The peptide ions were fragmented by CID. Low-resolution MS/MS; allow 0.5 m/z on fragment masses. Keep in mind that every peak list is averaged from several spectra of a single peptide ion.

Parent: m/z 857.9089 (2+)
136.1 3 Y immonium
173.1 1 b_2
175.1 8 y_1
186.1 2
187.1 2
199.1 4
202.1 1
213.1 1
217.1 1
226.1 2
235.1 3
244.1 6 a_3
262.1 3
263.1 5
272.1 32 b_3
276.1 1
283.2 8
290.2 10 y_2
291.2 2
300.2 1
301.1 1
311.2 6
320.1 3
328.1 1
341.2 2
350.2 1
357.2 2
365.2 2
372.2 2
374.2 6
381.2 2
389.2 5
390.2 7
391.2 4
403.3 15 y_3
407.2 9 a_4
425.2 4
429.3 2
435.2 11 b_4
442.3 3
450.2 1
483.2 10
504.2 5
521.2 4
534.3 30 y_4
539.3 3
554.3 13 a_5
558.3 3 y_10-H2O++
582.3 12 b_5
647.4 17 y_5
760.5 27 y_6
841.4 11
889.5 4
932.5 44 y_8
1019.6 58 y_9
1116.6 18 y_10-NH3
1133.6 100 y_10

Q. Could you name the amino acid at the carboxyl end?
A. Arginine (R).

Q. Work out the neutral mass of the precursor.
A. 1713.803 Da, obtained as 2 × (m/z − 1.00728).

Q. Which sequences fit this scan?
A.
1) GDVYFNSGDLLMIDR (0.99)

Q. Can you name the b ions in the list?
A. b2, b3, b4 and b5.

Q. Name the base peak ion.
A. The ion y_10 accounts for m/z 1133.6: the last 10 residues (NSGDLLMIDR), charge 1+.